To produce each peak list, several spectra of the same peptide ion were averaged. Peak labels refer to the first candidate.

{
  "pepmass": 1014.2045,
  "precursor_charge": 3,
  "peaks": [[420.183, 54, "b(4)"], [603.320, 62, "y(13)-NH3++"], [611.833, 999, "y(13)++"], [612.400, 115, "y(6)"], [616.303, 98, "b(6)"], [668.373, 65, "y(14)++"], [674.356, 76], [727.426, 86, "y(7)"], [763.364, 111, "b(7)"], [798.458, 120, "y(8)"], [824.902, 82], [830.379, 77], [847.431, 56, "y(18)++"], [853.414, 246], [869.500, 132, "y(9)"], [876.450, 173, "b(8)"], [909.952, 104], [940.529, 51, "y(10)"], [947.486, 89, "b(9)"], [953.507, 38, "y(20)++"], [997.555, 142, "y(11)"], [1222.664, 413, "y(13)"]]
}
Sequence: FGQSPVFIASTLVEDGGLPQGAAADPAALIK (confidence 0.99)
Chemical formula: C138H218N34O43
Backbone bonds with an ion: 15 of 30
Residues the ladder does not order: F1-S4, P5-V6, S10-T11, L12-V13, E14-G17, P19-Q20, P26-K31

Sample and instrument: The analysed material came from Zea mays. Peptide fragmentation: CID.